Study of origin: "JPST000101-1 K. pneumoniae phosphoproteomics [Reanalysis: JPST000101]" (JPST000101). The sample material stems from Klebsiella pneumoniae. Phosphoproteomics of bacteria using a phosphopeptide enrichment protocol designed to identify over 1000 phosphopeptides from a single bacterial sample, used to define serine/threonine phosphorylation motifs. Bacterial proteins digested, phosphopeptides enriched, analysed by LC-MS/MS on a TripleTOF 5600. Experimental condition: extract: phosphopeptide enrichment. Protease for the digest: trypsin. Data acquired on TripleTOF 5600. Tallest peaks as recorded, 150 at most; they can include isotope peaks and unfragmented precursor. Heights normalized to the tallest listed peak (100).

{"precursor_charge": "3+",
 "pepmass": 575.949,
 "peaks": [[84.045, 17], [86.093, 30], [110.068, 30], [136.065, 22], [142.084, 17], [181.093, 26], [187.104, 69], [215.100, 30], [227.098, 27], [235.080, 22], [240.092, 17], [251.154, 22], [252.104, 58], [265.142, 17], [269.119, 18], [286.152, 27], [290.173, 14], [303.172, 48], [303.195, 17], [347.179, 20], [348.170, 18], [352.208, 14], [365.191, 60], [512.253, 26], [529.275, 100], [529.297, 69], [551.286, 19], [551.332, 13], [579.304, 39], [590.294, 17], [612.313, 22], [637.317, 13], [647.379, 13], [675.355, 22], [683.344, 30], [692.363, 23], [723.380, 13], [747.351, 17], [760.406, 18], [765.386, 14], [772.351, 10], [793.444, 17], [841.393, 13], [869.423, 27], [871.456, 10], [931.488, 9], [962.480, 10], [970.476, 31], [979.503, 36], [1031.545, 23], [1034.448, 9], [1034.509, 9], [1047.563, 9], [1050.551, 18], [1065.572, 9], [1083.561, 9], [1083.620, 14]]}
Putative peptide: DVINHLTGEAM[+15.9949]PEQR (fairly confident)
Modifications: oxidation on M11; Elemental formula: C71H116N22O26S; Monoisotopic mass: 1724.8152 Da
Peak assignments:
* 84.045 = imm. E-H2O
* 187.104 = a2
* 215.100 = b2
* 265.142 = y4++
* 286.152 = y2-NH3
* 303.172 = y2
* 365.191 = internal-INH
* 512.253 = y4-NH3
* 529.275 = y4
* 675.355 = b6-NH3
* 683.344 = y6-CH4SO
* 692.363 = b6
* 747.351 = y6
* 979.503 = b9
* 1034.448 = y9